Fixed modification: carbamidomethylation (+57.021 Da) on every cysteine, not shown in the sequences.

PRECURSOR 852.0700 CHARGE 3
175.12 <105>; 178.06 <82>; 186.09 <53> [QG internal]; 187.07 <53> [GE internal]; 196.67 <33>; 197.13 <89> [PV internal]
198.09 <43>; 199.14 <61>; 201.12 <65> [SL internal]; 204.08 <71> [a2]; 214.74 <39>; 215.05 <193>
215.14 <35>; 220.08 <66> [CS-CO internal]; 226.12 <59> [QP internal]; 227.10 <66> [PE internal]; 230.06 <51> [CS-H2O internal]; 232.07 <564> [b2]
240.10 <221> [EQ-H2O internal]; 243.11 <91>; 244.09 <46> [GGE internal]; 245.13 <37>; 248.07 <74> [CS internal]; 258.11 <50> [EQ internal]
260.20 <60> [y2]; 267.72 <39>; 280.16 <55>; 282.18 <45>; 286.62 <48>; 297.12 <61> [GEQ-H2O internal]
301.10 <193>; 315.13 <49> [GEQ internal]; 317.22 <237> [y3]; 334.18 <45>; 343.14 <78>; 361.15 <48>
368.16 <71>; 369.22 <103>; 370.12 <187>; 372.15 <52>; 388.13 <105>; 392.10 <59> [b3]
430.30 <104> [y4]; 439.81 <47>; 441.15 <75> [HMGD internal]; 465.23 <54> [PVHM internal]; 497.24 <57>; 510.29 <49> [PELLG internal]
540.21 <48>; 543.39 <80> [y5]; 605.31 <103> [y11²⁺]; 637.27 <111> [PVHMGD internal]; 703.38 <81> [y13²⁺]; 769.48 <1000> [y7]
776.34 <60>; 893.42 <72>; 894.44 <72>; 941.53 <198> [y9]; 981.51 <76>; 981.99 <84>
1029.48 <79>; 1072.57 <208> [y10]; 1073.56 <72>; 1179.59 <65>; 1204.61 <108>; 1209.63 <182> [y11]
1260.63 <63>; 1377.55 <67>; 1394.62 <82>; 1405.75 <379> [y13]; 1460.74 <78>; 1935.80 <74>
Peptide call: ACCSLGGEQGQPVHMGDPELLGIK selected as M+1
Match confidence: medium
Observed mass: 2553.188 Da (M+1 peak)

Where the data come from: The sample is from Homo sapiens. Sample details: material: colon mucosa biopsy (sigmoid); clinical group: healthy control; method: nanoLC C18, Q Exactive Plus, positive DDA, label-free. The digesting enzyme was trypsin. Fragmentation = HCD.